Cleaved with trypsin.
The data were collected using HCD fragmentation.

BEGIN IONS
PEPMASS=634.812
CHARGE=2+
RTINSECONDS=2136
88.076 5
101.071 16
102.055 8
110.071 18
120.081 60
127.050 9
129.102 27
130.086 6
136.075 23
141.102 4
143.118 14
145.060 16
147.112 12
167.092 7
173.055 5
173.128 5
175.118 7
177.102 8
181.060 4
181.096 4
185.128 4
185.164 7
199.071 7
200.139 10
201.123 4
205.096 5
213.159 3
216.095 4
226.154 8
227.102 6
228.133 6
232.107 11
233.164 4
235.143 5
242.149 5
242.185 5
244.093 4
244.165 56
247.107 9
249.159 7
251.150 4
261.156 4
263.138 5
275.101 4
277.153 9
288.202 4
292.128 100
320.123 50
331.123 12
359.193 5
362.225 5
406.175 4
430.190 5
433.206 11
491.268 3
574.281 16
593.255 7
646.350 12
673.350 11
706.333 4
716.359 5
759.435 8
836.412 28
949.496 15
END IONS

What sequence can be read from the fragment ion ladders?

The neutral mass calculated from the precursor m/z 634.812 and charge 2+ is 1267.609 Da.

y ions: C-terminus first, starting mass water plus a proton (19.018):
y1 147.112: +128.094 = K
y2 244.165: +97.053 = P
y3 359.193: +115.028 = D
y5 574.281: +215.088 = a gap (could be N + T, or Q + S, in either order)
y6 673.350: +99.069 = V
y7 836.412: +163.062 = Y
y8 949.496: +113.084 = L/I
Remaining mass between the last y ion and MH+: 319.12 = a stretch of undetermined residues

Starting from a proton (1.007), the b series reads from the N-terminus:
b1 173.055: +172.048 = D with the terminal +57.02
b2 320.123: +147.068 = F
b3 433.206: +113.083 = L/I

Sequence with mass gaps: [Carbamidomethyl]-DFLYV(215.088 Da)DPK. L is written for L/I.

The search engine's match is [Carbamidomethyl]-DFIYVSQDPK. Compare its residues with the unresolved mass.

215.088 Da is SQ, whose residues add up to 215.091.
Whole peptide: calculated 1267.608 Da, measured 1267.609.

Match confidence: fairly high
Fragment matches:
147.11  y1 +K
244.17  y2 +P
359.19  y3 +D
574.28  y5 +SQ
673.35  y6 +V
836.41  y7 +Y
949.50  y8 +I
173.06  b1 +[Carbamidomethyl]-D
320.12  b2 +F
433.21  b3 +I
129.10  y1-H2O
130.09  y1-NH3
226.15  y2-H2O
145.06  a1
292.13  a2
216.10  internal-SQ
235.14  internal-YV-CO
244.09  internal-QD
249.16  internal-IY-CO
263.14  internal-YV
277.15  internal-IY
331.12  internal-SQD
430.19  internal-VSQD
101.07  imm. Q
120.08  imm. F
136.08  imm. Y